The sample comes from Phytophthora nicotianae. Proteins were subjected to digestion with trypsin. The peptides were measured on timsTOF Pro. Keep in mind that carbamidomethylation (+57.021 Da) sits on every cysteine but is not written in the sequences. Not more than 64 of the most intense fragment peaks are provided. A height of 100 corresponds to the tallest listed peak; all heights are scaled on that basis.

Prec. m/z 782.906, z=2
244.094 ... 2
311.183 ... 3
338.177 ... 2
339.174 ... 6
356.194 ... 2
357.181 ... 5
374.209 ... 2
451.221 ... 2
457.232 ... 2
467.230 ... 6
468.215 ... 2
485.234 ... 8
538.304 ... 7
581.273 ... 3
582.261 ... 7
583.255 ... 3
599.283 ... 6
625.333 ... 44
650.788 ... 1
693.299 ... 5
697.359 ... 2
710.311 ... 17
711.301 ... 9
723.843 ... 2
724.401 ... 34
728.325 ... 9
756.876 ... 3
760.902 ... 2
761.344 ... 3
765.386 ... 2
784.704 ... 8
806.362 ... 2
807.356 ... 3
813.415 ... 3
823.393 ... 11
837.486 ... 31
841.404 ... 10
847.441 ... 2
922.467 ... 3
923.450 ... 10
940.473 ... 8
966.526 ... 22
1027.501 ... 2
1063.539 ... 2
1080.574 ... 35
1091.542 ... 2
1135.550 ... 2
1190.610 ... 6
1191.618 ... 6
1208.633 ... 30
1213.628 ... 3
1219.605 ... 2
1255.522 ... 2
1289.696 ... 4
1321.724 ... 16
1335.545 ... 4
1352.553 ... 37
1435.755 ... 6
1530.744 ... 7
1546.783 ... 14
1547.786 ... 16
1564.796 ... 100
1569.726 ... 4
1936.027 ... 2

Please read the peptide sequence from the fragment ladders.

The neutral mass is 1563.797 Da for the 2+ precursor at m/z 782.906.

y series, C-terminal residue first, counted from water plus a proton (19.018):
y2 338.177: +319.159 = a mass that would fit R + Y
y4 538.304: +200.127 = a mass that would fit L/I + S, or T + V
y5 625.333: +87.029 = S
y6 724.401: +99.068 = V
y7 837.486: +113.085 = L/I
y8 966.526: +129.040 = E
y9 1080.574: +114.048 = N
y10 1208.633: +128.059 = Q
y11 1321.724: +113.091 = L/I
y12 1435.755: +114.031 = N
Between the last y ion and the whole peptide (MH+): 129.05 = E

b ions read from the N-terminal end; the starting point is a proton (1.007):
b2 244.094: +243.087 = a mass that would fit D + Q, or E + N, or G + W
b3 357.181: +113.087 = L/I
b4 485.234: +128.053 = Q
b5 599.283: +114.049 = N
b6 728.325: +129.042 = E
b7 841.404: +113.079 = L/I
b8 940.473: +99.069 = V
b9 1027.501: +87.028 = S

These singly charged ions give only part of the sequence: ENLQNELVS[gap 200.127][gap 319.159]. L = Leu or Ile.

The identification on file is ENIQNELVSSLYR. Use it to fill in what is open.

SL weighs 200.116, for the gap of 200.127.
YR weighs 319.164, for the gap of 319.159.
The peptide's calculated mass is 1563.789 Da.

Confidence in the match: very strong, 99%
Marked peaks: 244.094 (b2); 338.177 (y2); 356.194 (NIQ internal); 357.181 (b3); 451.221 (SSLY internal); 467.230 (b4-H2O); 468.215 (b4-NH3); 485.234 (b4); 538.304 (y4); 581.273 (b5-H2O); 582.261 (b5-NH3); 599.283 (b5); 625.333 (y5); 710.311 (b6-H2O); 711.301 (b6-NH3); 724.401 (y6); 728.325 (b6); 813.415 (a7); 823.393 (b7-H2O); 837.486 (y7); 841.404 (b7); 922.467 (b8-H2O); 923.450 (b8-NH3); 940.473 (b8); 966.526 (y8); 1027.501 (b9); 1063.539 (y9-NH3); 1080.574 (y9); 1190.610 (y10-H2O); 1191.618 (y10-NH3); 1208.633 (y10); 1321.724 (y11); 1435.755 (y12); 1564.796 (prec)